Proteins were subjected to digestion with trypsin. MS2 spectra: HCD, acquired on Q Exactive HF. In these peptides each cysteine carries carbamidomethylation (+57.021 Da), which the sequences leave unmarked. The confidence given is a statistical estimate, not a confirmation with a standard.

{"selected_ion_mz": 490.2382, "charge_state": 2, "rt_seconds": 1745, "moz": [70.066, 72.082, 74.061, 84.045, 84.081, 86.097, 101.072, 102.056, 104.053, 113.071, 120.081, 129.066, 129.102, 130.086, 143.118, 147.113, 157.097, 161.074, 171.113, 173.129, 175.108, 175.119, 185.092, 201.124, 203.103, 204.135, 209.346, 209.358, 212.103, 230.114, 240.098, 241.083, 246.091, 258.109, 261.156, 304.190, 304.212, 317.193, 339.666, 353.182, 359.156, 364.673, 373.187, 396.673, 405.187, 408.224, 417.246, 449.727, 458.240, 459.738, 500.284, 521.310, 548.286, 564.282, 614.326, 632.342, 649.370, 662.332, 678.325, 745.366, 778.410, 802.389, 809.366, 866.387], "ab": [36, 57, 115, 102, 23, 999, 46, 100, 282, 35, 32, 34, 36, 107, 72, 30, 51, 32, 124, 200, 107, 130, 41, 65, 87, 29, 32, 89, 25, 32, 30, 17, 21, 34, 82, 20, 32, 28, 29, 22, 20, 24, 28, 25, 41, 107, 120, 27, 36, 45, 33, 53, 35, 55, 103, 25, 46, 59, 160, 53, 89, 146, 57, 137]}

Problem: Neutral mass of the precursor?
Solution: That works out to 978.462 Da: (m/z − 1.00728) × 2.

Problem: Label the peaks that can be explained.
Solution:
86.097	imm L/I
104.053	imm M
678.325	y5
802.389	y7-CH4SO
866.387	y7
175.119	y1
171.113	b2
417.246	y3
614.326	y5-CH4SO
84.045	imm E-H2O
102.056	imm E
143.118	a2
809.366	y6
564.282	y4
745.366	y6-CH4SO
405.187	y6²⁺
458.240	parent-CH4SO²⁺
500.284	y4-CH4SO
339.666	y5²⁺
373.187	y6-CH4SO²⁺
396.673	y6-NH3²⁺
246.091	int. MN

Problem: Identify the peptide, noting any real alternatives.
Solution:
#1 LGMNM[Oxidation]IER (high, 95%)